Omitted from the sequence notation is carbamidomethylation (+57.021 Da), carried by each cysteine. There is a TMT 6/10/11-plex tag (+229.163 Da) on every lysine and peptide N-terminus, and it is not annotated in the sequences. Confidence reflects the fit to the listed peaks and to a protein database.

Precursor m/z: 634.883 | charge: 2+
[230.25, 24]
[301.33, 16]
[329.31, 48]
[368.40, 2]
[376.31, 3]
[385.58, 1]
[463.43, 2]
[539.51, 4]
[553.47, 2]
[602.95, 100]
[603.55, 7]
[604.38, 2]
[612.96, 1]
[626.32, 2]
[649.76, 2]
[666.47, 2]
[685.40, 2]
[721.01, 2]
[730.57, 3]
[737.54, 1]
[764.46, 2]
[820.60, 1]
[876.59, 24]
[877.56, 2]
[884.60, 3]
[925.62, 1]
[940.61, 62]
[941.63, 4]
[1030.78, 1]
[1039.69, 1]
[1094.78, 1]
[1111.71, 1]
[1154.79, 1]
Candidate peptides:
1. VPIPTM(ox)PIR - strong
Calculated monoisotopic mass: 1267.7525 Da | Bond coverage: 5 of 8 | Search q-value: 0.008 | Taxon: Mus musculus | Precursor neutral mass: 1267.751 Da | Order not shown by the fragments: P2-I3, P4-T5, P7-I8
Peak labels: {"y8+": 940.61, "b1+": 329.31, "a1+": 301.33, "y8+ iso1": 941.63, "b3+": 539.51, "b6+": 884.60, "y6+": 730.57, "b8+": 1094.78, "b5+": 737.54}

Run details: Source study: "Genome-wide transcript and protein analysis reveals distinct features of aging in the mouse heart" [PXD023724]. Species: Mus musculus. Sample conditions: strain: Diversity Outbred; material: heart; mixed in run: 10 mice of ages 6, 12 and 18 months, both sexes. Protease used: trypsin. The fragmentation method was CID, and the measurements were made on Orbitrap Fusion. Expect fragment mass errors of up to 0.5 m/z.